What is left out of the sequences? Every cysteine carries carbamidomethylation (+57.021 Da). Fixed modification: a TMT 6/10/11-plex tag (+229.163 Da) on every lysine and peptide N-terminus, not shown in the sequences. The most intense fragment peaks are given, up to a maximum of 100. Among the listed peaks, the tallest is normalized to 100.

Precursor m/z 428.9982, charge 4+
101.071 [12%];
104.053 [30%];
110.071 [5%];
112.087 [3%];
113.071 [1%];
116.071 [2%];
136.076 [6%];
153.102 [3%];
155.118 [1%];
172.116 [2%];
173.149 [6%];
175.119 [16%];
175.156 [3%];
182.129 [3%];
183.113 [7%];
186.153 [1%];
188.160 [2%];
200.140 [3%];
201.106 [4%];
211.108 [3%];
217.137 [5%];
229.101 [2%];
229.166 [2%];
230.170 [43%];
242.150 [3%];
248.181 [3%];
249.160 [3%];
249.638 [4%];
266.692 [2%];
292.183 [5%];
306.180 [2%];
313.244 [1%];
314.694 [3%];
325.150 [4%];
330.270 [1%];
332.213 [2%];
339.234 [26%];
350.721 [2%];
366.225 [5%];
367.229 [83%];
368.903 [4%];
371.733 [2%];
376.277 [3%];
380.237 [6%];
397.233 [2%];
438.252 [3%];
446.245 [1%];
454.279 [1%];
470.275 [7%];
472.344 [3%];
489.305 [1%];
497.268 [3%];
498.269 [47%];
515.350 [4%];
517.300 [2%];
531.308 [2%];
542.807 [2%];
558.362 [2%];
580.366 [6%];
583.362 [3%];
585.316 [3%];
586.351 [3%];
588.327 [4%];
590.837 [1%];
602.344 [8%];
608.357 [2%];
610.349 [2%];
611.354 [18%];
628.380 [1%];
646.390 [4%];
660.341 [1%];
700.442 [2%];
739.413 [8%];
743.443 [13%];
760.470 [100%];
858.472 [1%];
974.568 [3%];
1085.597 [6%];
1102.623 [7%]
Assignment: HMLQVDPMKR (confident)
Mods: only the fixed ones
Molecular formula: C69[13C]8H131N19[15N]2O18S2
Calculated mass: 1711.9631 Da
Explained intensity: 77%
Cleavages seen: 9 of 9
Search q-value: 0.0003
Protein match: 5'-AMP-activated protein kinase catalytic subunit alpha-1 (PRKAA1, Q13131)
Position in protein: 258-267
Protein's organism: Homo sapiens
Measured neutral mass: 1711.964 Da
Interpreted peaks: 175.119 -> y1; 266.692 -> y2(2+); 332.213 -> y3(2+); 760.470 -> y4; 438.252 -> y5(2+); 974.568 -> y6; 1102.623 -> y7; 608.357 -> y8(2+); 367.229 -> b1; 498.269 -> b2; 249.638 -> b2(2+); 611.354 -> b3; 306.180 -> b3(2+); 739.413 -> b4; 515.350 -> y2-NH3; 646.390 -> y3-NH3; 743.443 -> y4-NH3; 858.472 -> y5-NH3; 1085.597 -> y7-NH3; 542.807 -> y7-H2O(2+); 339.234 -> a1; 470.275 -> a2; 583.362 -> a3; 201.106 -> internal-PM-CO; 229.101 -> internal-PM; 242.150 -> internal-LQ; 489.305 -> internal-MK; 101.071 -> imm. Q; 104.053 -> imm. M; 110.071 -> imm. H; 112.087 -> imm. R-NH3; 230.170 -> tag ion

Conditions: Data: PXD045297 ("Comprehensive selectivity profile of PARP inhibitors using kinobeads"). Derived from Homo sapiens. The sample: material: lysate mix of HEK293, K-562, HepG2 cells and placenta; method: kinobeads pull-down, TMT labelled. Protein digestion was performed with trypsin.